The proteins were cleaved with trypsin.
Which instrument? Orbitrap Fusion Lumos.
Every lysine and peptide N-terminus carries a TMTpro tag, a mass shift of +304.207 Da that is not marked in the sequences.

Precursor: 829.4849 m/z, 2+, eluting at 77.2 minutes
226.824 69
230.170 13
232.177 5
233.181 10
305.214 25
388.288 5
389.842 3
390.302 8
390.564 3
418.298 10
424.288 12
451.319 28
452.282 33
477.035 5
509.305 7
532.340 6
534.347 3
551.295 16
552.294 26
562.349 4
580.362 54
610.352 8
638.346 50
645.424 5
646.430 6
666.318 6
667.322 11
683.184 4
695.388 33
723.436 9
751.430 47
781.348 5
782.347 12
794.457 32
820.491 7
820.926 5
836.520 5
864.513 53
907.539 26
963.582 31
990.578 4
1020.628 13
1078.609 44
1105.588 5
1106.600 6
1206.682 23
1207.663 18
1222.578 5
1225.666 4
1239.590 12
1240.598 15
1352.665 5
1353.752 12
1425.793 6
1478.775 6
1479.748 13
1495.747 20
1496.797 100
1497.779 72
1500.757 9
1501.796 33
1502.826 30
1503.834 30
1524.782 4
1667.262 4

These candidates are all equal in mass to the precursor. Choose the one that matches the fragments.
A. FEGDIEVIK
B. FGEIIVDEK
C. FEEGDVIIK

B
Compare the matched b and y ions: 6 for A, 14 for B and 4 for C.

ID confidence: 99%
Peak assignments: whole tag 305.214, a1 424.288, y1 451.319, b1 452.282, b2 509.305, y2-H2O 562.349, y2 580.362, a3 610.352, b3 638.346, y3 695.388, a4 723.436, b4 751.430, y4 794.457, a5 836.520, b5 864.513, y5 907.539, b6 963.582, y6 1020.628, b7 1078.609, y8 1206.682